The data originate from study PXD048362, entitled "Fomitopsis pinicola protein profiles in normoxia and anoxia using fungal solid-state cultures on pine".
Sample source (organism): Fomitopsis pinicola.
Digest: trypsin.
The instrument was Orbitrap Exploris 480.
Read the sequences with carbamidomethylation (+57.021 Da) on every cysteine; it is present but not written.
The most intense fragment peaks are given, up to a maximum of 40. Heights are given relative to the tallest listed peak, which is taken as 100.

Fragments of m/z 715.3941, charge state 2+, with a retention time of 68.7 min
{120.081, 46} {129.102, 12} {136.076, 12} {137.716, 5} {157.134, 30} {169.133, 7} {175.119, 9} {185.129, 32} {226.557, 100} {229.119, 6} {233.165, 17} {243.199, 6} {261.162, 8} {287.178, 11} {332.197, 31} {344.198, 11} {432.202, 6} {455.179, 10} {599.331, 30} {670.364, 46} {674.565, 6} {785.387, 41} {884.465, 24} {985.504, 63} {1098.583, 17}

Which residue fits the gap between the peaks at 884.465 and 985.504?
The separation is 101.039, consistent with threonine (T) at residue mass 101.048.

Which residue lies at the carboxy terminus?
R = arginine.

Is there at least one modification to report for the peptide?
None to report.

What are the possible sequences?
AIFLTVDAPVGGNR
Certainty: 0.99
Not ruled out: n/a

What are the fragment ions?
175.119 y1 +R; 599.331 y6; 670.364 y7 +A; 785.387 y8 +D; 884.465 y9 +V; 985.504 y10 +T; 1098.583 y11 +L; 185.129 b2 +AI; 332.197 b3 +F; 157.134 a2; 233.165 internal IF-28; 261.162 internal IF; 120.081 immonium F